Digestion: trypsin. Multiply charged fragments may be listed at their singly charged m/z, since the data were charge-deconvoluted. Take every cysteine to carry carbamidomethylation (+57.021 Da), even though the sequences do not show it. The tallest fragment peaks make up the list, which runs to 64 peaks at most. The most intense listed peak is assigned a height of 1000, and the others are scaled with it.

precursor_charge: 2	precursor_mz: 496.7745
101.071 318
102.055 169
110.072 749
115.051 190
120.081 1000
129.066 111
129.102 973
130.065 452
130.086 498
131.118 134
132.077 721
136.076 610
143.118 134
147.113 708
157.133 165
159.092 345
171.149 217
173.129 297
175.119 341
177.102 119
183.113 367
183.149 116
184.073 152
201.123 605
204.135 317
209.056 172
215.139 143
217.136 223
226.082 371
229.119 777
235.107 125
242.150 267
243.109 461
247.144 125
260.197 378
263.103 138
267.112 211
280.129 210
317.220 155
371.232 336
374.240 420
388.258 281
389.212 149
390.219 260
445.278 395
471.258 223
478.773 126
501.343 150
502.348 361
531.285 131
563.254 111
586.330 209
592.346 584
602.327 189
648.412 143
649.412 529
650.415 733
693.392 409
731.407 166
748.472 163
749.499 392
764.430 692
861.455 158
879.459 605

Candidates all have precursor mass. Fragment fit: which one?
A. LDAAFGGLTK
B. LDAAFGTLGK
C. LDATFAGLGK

Option C, LDATFAGLGK. Compare the matched b and y ions: 5 for A, 7 for B and 10 for C.

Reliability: 0.99
Matched peaks: {"imm F": 120.081, "y1-H2O": 129.102, "y1-NH3": 130.086, "y1": 147.113, "a2": 201.123, "y2": 204.135, "b2": 229.119, "internal AGL": 242.150, "y3": 317.220, "y4": 374.240, "y5": 445.278, "y6": 592.346, "y7": 693.392, "y8": 764.430, "y9-H2O": 861.455, "y9": 879.459}